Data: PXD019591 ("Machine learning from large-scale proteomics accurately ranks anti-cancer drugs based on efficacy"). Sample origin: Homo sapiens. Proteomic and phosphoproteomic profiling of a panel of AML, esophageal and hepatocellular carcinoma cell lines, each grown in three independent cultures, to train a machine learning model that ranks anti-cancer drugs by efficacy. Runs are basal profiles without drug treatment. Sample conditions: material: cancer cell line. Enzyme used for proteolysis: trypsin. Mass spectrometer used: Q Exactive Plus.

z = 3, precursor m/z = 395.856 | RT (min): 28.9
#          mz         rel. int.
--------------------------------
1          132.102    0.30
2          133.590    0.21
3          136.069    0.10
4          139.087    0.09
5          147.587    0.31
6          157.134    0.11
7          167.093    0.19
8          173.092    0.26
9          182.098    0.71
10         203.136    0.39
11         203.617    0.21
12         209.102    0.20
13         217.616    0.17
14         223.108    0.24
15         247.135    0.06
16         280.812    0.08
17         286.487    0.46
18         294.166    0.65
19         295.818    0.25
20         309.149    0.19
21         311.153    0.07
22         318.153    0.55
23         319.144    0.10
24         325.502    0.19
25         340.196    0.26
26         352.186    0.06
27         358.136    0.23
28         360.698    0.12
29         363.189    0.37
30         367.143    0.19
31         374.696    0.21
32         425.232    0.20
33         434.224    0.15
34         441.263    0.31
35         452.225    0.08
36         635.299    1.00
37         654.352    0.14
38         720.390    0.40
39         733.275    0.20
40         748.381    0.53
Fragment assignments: y1 132.10 | b2 2+ 147.59 | b3-H3PO4 2+ 182.10 | y2 203.14 | internal-HA 209.10 | b4-H3PO4 2+ 217.62 | b2 294.17 | b6-H3PO4 2+ 318.15 | y3 340.20 | b6-H2O 2+ 358.14 | b3-H3PO4 363.19 | b6 2+ 367.14 | b7-H3PO4 2+ 374.70 | b4-H3PO4 434.22 | internal-SNLH 452.23 | b6-H3PO4 635.30 | y6 654.35 | b6 733.28 | b7-H3PO4 748.38
Candidate: RHS[+79.9663]ASNLHAL (very high)
Modified residues: phosphorylation on S3; Bond coverage: 6 of 9; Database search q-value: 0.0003; Species: Homo sapiens; Neutral mass: 1184.546 Da; Order not shown by the fragments: R1-H2, S3-A4, S5-N6